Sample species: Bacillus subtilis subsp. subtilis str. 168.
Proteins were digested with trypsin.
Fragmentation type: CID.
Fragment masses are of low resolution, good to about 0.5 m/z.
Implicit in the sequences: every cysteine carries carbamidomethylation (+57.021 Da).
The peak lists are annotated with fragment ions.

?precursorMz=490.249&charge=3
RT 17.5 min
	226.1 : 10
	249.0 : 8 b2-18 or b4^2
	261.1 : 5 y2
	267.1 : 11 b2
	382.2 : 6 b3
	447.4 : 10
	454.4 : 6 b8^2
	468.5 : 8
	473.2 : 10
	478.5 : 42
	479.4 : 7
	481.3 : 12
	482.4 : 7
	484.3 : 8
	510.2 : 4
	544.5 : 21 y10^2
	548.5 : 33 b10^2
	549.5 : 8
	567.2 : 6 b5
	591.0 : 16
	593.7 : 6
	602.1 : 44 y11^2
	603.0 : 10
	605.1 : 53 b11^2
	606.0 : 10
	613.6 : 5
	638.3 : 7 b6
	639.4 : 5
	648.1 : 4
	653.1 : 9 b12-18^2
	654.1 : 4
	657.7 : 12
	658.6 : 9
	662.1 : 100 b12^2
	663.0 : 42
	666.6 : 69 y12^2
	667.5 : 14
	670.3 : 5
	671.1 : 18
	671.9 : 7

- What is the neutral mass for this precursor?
  Take the m/z, subtract 1.00728, multiply what remains by 3, and you get 1467.725 Da.

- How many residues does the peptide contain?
  It contains 13 residues.

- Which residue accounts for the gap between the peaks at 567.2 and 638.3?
  The interval measures 71.1 and matches alanine (A), residue mass 71.0.

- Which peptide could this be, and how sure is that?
  HEDNAAIRGMINK (confidence 99%)